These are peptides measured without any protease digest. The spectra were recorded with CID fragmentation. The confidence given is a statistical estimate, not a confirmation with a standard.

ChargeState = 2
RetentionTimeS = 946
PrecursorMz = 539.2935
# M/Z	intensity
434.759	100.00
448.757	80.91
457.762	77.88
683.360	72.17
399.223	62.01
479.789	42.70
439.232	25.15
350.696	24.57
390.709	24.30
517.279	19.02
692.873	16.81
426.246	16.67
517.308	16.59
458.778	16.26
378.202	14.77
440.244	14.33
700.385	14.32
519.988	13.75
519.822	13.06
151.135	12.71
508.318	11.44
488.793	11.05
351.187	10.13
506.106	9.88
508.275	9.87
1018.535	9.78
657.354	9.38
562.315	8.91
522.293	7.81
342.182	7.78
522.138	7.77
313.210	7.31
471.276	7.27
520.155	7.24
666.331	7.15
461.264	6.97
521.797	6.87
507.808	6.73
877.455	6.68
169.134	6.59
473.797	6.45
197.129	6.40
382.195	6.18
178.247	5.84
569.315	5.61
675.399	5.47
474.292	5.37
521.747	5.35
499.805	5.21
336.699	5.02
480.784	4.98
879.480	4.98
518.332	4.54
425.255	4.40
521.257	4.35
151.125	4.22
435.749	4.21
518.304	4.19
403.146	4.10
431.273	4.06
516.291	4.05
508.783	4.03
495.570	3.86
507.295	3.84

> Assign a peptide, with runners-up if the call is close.
RRTTANPVY
ID confidence: very high
Alternatives: none

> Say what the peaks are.
448.757 → b8²⁺
683.360 → b6-NH3
399.223 → b7²⁺
350.696 → b6²⁺
390.709 → b7-NH3²⁺
378.202 → y3
440.244 → b8-NH3²⁺
700.385 → b6
342.182 → b6-NH3²⁺
313.210 → b2
569.315 → b5-NH3
879.480 → b8-NH3

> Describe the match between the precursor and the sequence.
The m/z calculates to 539.2936, so the error is -0.2 ppm.

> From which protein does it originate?
PHD finger protein 21A (PHF21A, Q96BD5), residues 392 to 400.